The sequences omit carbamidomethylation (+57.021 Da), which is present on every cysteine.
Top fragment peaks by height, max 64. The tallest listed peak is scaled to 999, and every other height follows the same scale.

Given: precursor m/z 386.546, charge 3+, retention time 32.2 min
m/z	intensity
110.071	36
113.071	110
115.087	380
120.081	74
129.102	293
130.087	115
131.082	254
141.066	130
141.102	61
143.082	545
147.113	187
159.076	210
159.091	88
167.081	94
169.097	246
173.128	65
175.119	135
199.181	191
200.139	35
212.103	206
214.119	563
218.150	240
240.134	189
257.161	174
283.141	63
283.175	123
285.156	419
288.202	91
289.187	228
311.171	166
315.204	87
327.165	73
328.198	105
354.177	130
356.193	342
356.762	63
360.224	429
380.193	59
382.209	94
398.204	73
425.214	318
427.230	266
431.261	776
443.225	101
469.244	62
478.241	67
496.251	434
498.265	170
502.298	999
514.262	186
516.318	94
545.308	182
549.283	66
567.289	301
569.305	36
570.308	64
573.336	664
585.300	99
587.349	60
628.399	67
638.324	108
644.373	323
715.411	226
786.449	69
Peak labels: y1+ +K = 147.113, y2+ +A = 218.150, y3+ +A = 289.187, y4+ +A = 360.224, y5+ +A = 431.261, y6+ +A = 502.298, y7+ +A = 573.336, y8+ +A = 644.373, y9+ +A = 715.411, y10+ +A = 786.449, b2+ +GT = 159.076, b6+ = 443.225, b7+ +A = 514.262, b8+ +A = 585.300, y1-H2O+ = 129.102, y1-NH3+ = 130.087, y2-H2O+ = 200.139, b2-H2O+ = 141.066, b3-H2O+ = 212.103, b4-H2O+ = 283.141, b5-H2O+ = 354.177, b6-H2O+ = 425.214, b7-H2O+ = 496.251, b8-H2O+ = 567.289, b9-H2O+ = 638.324, a2+ = 131.082, internal AA-CO = 115.087, internal AA = 143.082, internal AAA = 214.119, internal AAAA = 285.156
Likeliest peptide: GTAAAAAAAAAAAAK - 99%
Calculated mass: 1156.6200 Da | Explained intensity: 70% | Cleavages seen: 11 of 14 | Observed mass: 1156.616 Da | Order not fixed by the main ion series: G1-T2

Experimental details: Taxonomy: Homo sapiens. Peptides were fragmented with HCD.